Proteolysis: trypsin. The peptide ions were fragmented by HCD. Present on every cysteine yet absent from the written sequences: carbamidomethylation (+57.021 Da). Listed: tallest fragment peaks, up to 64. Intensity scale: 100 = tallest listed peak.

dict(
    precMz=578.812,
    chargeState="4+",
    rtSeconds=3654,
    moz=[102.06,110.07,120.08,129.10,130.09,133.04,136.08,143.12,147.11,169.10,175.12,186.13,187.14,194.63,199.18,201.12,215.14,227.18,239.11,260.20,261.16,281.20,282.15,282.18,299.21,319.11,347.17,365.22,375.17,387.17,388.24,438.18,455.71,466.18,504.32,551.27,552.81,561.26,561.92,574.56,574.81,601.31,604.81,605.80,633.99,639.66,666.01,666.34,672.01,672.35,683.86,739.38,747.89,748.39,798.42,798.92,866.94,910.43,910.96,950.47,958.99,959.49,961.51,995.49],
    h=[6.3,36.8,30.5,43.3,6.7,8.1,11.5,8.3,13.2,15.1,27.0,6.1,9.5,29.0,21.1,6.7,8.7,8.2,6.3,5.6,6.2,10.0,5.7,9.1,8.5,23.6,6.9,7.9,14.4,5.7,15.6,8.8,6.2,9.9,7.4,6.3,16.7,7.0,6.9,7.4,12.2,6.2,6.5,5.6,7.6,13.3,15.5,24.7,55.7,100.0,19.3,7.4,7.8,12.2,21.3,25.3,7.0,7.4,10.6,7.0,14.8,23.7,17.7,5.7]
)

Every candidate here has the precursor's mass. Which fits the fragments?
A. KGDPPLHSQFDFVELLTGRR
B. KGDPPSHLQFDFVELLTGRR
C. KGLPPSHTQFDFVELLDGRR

Candidate C. Matched b and y ions per candidate: 5 for A, 5 for B and 16 for C.

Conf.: very strong
Identified fragments: 175.12 (y1); 388.24 (y3); 194.63 (y3^2); 130.09 (y3^3); 365.22 (y6^2); 552.81 (y9^2); 683.86 (y11^2); 747.89 (y12^2); 798.42 (y13^2); 866.94 (y14^2); 958.99 (y16^2); 639.66 (y16^3); 672.01 (y17^3); 186.13 (b2); 299.21 (b3); 604.81 (b11^2); 739.38 (y12-17^2); 950.47 (y16-17^2); 169.10 (b2-17); 281.20 (b3-18); 282.18 (b3-17); 574.56 (p-17^4); 199.18 (internal LL-28); 227.18 (internal LL); 239.11 (internal HT); 282.15 (internal PPS); 102.06 (imm(E)); 110.07 (imm(H)); 120.08 (imm(F)); 574.81 (p-17^4 M+1); 672.35 (y17^3 M+1); 748.39 (y12^2 M+1); 798.92 (y13^2 M+1); 959.49 (y16^2 M+1)